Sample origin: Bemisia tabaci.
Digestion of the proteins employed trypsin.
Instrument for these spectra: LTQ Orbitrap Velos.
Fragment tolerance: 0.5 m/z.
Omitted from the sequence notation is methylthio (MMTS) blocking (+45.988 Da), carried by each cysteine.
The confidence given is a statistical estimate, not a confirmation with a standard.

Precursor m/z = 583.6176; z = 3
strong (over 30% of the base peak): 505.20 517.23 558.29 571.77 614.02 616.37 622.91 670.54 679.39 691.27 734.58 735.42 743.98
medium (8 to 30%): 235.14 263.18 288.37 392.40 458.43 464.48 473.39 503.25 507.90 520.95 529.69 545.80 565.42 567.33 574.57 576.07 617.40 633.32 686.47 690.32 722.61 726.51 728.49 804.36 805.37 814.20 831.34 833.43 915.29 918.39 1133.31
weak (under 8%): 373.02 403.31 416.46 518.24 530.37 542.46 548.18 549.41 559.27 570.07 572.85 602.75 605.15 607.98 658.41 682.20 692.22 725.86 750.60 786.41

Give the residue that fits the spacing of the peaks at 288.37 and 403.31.
Spacing 114.94 -> aspartate (D), residue mass 115.03.

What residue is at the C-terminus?
Arginine, i.e. R.

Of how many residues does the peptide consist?
15 residues in total.

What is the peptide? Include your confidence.
DFEIADLNSQVNDLR
Conf.: 99%

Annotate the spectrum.
y13++ (743.98) | y11++ (622.91) | y5+ (616.37) | y4+ (517.23) | y12++ (679.39) | b10-H2O++ or b5-H2O+ (558.29) | b4+ (505.20) | b6+ (691.27) | a2+ (235.14) | b2+ (263.18) | y9++ (529.69) | b7+ (804.36) | y8++ (473.39) | y5+ 13C (617.40) | y7+ (831.34) | b8+ (918.39) | y2+ (288.37) | y9-H2O++ (520.95) | b10++ (567.33) | b9++ (503.25) | b7+ 13C (805.37) | b5+ (576.07) | b10+ (1133.31) | y3+ (403.31) | y7++ (416.46) | b11-H2O++ (607.98) | y4+ 13C (518.24) | a5+ (548.18) | b6+ 13C (692.22) | b7-H2O+ (786.41)